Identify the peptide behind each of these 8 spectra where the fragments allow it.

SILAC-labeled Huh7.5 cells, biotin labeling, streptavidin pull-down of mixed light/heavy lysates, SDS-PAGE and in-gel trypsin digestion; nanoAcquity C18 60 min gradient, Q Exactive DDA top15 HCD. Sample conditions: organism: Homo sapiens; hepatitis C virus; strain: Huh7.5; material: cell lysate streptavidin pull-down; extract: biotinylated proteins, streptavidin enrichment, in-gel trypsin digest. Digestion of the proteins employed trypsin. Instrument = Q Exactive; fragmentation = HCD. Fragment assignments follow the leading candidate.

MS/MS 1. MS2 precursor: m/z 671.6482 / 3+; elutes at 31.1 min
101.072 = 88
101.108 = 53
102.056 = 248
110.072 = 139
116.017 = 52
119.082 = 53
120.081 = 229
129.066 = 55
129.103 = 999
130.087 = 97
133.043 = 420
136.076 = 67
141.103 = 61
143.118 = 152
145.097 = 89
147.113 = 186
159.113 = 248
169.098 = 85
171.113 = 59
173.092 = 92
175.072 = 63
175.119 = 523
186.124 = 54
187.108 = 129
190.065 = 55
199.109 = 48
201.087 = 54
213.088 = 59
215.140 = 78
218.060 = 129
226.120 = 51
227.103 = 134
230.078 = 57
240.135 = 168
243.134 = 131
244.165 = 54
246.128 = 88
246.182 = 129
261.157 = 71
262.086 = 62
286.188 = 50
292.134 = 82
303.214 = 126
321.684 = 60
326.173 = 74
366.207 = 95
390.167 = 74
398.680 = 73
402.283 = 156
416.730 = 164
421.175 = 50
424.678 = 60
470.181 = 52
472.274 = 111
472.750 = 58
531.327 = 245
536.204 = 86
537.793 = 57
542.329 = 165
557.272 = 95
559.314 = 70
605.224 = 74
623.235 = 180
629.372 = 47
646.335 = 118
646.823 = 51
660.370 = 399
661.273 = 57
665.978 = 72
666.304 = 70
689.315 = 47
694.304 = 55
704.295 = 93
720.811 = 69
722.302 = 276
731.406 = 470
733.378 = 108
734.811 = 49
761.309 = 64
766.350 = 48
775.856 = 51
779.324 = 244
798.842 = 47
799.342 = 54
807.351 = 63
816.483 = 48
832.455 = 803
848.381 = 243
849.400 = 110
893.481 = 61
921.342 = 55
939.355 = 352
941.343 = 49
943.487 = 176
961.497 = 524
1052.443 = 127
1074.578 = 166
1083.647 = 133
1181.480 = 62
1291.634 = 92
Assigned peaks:
101.108 a1
102.056 imm(E)
133.043 imm(C(cam))
145.097 int. TA-CO
159.113 int. SV-CO
169.098 int. SV-H2O
173.092 int. TA
175.119 y1
187.108 int. SV
190.065 int. GC[Carbamidomethyl]-CO
201.087 int. AE
215.140 int. LE-CO
218.060 int. GC[Carbamidomethyl]
243.134 int. LE
286.188 y2-NH3
292.134 b2
303.214 y2
321.684 y5-H2O^2
366.207 y6^2
390.167 b7^2
402.283 y3
416.730 y7^2
421.175 b3
470.181 b8^2
531.327 y4
536.204 b4
537.793 y9^2
605.224 b5-H2O
623.235 b5
660.370 y5
665.978 precursor-NH3^3
694.304 a6
704.295 b6-H2O
722.302 b6
731.406 y6
761.309 b7-H2O
779.324 b7
832.455 y7
921.342 b8-H2O
939.355 b8
943.487 y8-H2O
961.497 y8
1052.443 b9
1074.578 y9
1181.480 b10
1291.634 y11
Leading candidate: KM[Dioxidation]EDSVGC[Carbamidomethyl]LETAEEVKR
P(correct): 0.90

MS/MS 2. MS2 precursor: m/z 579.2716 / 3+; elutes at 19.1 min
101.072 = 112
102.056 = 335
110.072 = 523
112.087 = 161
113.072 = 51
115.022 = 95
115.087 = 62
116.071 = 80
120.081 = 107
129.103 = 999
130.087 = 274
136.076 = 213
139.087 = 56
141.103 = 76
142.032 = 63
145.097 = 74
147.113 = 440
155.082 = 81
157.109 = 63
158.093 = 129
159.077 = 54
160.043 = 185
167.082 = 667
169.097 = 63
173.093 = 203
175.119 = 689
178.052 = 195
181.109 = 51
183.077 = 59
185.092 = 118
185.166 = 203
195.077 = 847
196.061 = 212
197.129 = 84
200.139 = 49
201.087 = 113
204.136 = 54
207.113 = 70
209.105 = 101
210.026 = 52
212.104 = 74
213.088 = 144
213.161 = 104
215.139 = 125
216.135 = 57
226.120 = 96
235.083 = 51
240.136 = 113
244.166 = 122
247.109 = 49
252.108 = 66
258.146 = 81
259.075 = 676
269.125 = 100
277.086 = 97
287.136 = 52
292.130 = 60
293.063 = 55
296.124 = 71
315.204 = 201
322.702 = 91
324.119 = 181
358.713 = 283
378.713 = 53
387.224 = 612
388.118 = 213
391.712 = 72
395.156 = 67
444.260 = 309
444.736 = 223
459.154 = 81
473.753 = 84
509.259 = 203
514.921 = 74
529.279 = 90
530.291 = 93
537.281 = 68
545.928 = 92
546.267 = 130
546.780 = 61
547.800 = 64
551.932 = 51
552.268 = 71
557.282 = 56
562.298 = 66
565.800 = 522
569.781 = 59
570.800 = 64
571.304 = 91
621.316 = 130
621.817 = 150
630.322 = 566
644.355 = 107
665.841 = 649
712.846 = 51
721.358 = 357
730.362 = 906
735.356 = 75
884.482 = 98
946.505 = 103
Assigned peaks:
101.072 imm(Q)
102.056 a1
112.087 imm(R-NH3)
157.109 y1-H2O
158.093 y1-NH3
175.119 y1
213.088 b2-CH4SO
259.075 b2-H2O
277.086 b2
322.702 y4^2
378.713 y5-NH3^2
387.224 y5^2
388.118 b3-H2O
444.736 y6^2
459.154 b4-H2O
509.259 y7^2
557.282 y8-NH3^2
565.800 y8^2
621.316 y9-H2O^2
621.817 y9-H2O^2 isotope
630.322 y9^2
665.841 y10^2
721.358 y11-H2O^2
730.362 y11^2
Leading candidate: EM[Oxidation]EAELEDERK[Carbamidomethyl]QR
P(correct): 0.55
Other candidates: EM[Oxidation]EAELEDE[Carbamidomethyl]RKQR, probability 0.10; EM[Oxidation]EAELED[Carbamidomethyl]ERKQR, probability 0.05
Localization is not certain.

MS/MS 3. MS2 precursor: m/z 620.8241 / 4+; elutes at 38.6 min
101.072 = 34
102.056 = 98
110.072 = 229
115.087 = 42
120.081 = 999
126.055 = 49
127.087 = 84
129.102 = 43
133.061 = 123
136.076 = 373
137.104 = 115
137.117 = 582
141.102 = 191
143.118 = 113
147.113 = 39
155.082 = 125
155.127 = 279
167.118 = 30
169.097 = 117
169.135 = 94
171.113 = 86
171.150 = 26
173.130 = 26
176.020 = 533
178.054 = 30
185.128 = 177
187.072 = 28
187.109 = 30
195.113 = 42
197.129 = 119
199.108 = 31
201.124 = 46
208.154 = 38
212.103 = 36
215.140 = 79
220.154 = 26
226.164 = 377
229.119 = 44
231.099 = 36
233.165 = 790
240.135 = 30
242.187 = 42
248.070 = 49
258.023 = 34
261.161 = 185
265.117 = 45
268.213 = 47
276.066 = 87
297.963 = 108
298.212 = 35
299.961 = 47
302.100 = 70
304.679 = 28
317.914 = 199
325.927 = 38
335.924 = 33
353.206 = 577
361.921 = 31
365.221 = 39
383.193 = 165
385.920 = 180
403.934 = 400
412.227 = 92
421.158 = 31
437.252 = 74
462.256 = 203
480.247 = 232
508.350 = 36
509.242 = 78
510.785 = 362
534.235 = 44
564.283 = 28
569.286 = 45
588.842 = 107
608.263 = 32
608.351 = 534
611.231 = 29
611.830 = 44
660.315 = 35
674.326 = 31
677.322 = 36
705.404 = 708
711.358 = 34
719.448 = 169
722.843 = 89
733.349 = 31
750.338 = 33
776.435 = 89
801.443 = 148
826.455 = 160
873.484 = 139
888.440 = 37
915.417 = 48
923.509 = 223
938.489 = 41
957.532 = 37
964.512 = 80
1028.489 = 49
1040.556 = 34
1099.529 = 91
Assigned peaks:
102.056 imm(E)
110.072 imm(H)
120.081 imm(F)
137.117 y1-H2O
141.102 int. AP-CO
143.118 int. VA-CO
155.127 y1
167.118 int. PP-CO
169.097 int. AP
169.135 int. PV-CO
171.113 int. VA
185.128 int. LA
187.072 int. DA
195.113 int. PP
197.129 int. PV
208.154 y2-H2O
226.164 y2
231.099 int. TE
233.165 a2
240.135 int. AAP
261.161 b2
302.100 int. DDA
304.679 y6^2
353.206 y7^2
365.221 int. APPV
383.193 int. PVAD
412.227 y4
437.252 y9^2
480.247 int. PPVAD
608.351 y6
705.404 y7
733.349 b13^2
776.435 y8
873.484 y9
888.440 b17^2
915.417 b8
1028.489 b9
1099.529 b10
Leading candidate: FIESAHTELAK[Label:13C(6)15N(2)]DDAAPAPPVADAK[Label:13C(6)15N(2)]
P(correct): 0.99

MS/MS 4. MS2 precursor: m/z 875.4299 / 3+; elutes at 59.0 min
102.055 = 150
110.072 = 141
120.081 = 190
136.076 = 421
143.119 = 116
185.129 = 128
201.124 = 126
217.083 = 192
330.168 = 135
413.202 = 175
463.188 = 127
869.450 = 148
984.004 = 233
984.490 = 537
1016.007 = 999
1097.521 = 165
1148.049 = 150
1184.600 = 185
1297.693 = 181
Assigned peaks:
102.055 imm(E)
120.081 imm(F)
136.076 imm(Y)
185.129 y1
201.124 int. IS
217.083 b2
330.168 b3
413.202 b4-H2O
869.450 y7
984.004 y18-CH4SO^2
984.490 y8
1016.007 y18^2
1097.521 y19^2
1148.049 y20^2
1184.600 y10
1297.693 y11
Leading candidate: TDITYPAGFM[Oxidation]DVISIDK[Label:13C(6)15N(2)]TGENFR[Label:13C(6)15N(4)]
P(correct): 0.90

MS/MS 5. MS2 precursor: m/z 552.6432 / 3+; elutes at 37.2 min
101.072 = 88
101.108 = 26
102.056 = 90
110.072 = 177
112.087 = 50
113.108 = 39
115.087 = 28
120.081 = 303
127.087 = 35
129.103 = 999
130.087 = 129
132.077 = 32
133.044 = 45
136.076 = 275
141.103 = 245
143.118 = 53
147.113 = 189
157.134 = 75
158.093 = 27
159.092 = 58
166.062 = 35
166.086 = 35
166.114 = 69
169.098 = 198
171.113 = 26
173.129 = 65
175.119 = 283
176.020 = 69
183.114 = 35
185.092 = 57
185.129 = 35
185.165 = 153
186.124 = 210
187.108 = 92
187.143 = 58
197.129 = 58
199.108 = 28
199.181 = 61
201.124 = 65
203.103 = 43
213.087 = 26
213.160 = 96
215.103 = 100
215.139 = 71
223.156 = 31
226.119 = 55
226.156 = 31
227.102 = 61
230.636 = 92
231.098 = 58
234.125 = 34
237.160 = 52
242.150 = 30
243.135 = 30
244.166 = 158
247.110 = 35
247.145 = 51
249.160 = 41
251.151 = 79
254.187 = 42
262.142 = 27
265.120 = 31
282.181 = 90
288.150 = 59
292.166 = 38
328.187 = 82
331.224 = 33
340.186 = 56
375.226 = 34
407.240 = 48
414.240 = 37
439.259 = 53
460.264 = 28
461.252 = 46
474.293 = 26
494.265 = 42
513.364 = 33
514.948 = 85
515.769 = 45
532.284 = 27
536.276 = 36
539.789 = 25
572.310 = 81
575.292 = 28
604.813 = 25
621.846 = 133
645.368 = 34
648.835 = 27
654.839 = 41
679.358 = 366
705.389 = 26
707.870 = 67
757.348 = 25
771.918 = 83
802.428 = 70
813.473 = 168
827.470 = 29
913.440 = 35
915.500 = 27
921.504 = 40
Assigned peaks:
101.072 imm(Q)
102.056 imm(E)
112.087 imm(R-NH3)
141.103 b2-H2O^2
158.093 y1-NH3
166.114 y2^2
175.119 y1
199.108 b3-NH3^2
230.636 y3^2
282.181 b2-NH3
288.150 y4^2
328.187 int. DVL
331.224 y2
414.240 b3
460.264 y3
514.948 y12^3
515.769 y8^2
572.310 y9^2
575.292 y4
621.846 y10^2
654.839 b11-NH3^2
679.358 y11^2
771.918 y12^2
Leading candidate: LK[Carbamidomethyl]DVLLQVDDERR
P(correct): 0.35
Other candidates: [Carbamidomethyl]-LKDVLLQVDDERR, probability 0.05
Localization is not certain.

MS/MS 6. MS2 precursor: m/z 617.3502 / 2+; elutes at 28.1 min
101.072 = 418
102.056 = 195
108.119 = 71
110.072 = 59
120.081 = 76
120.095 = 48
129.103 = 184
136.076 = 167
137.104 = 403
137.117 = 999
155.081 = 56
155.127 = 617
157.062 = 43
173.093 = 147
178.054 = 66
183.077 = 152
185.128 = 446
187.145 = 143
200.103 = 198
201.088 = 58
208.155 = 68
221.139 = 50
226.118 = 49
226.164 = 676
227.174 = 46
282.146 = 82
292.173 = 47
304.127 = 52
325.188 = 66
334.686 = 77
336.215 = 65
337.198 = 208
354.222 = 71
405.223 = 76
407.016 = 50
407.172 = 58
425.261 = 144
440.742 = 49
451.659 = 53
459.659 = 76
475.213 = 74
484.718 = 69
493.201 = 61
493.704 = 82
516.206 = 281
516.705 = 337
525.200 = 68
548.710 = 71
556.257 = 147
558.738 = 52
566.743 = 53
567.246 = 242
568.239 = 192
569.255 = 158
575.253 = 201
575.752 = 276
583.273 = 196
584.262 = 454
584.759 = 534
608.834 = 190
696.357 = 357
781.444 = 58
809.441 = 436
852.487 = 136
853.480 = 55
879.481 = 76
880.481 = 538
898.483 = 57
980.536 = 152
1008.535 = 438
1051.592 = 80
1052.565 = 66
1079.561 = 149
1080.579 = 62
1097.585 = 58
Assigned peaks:
101.072 imm(Q)
102.056 imm(E)
137.117 y1-H2O
155.127 y1
208.155 y2-H2O
226.164 y2
325.188 b3
336.215 y3-H2O
337.198 y3-NH3
354.222 y3
405.223 b7^2
425.261 y4
440.742 b8^2
583.273 b5
608.834 precursor-NH3^2
696.357 b6
781.444 a7
809.441 b7
852.487 a8
880.481 b8
980.536 a9
1008.535 b9
Leading candidate: ASR[Label:13C(6)15N(4)]EEILAQAK[Label:13C(6)15N(2)]
P(correct): 0.99

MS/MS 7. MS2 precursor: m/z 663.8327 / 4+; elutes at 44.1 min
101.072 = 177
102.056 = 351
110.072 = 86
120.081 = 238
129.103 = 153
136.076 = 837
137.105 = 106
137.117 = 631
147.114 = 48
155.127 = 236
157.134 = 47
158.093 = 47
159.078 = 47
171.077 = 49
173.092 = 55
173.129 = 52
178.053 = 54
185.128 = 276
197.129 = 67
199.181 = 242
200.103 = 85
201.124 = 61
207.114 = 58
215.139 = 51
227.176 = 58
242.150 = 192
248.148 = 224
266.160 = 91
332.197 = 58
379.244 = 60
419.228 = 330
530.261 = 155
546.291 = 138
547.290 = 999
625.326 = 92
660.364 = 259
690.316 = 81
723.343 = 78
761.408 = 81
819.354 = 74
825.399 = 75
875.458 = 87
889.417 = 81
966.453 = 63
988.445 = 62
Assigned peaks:
101.072 imm(Q)
102.056 a1
120.081 imm(F)
185.128 y1
197.129 int. TL-H2O
215.139 int. TL
242.150 int. LQ
248.148 b2-H2O
266.160 b2
332.197 y2
379.244 b3
419.228 y3
530.261 y4-NH3
547.290 y4
660.364 y5
761.408 y6
875.458 y7
889.417 b14^2
988.445 b16-NH3^2
Leading candidate: EK[Label:13C(6)15N(2)]LQEEM[Oxidation]LQR[Label:13C(6)15N(4)]EEAENTLQSFR[Label:13C(6)15N(4)]
P(correct): 0.90

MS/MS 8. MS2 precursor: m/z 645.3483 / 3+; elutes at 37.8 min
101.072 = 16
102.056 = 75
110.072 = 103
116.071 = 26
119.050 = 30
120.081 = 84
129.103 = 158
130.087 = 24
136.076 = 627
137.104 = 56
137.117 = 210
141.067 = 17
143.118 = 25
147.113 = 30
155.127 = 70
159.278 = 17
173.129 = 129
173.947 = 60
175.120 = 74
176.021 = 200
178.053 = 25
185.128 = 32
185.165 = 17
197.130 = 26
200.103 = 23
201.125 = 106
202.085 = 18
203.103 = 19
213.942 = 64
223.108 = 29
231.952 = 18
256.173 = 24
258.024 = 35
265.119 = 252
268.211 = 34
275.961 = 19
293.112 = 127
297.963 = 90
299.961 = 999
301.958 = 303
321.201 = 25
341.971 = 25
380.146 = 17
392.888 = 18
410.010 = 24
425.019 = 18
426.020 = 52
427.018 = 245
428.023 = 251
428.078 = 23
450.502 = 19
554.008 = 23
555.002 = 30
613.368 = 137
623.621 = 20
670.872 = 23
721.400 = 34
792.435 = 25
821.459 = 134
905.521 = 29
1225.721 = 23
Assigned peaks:
102.056 imm(E)
136.076 imm(Y)
137.117 y1-H2O
155.127 y1
265.119 a2
268.211 y2
293.112 b2
321.201 int. PSK[Label:13C(6)15N(2)]
380.146 b3
613.368 y11^2
670.872 y12^2
721.400 y13^2
792.435 y7
821.459 y15^2
905.521 y8
1225.721 y11
Leading candidate: YESLTDPSK[Label:13C(6)15N(2)]LDSGK[Label:13C(6)15N(2)]ELK[Label:13C(6)15N(2)]
P(correct): 0.90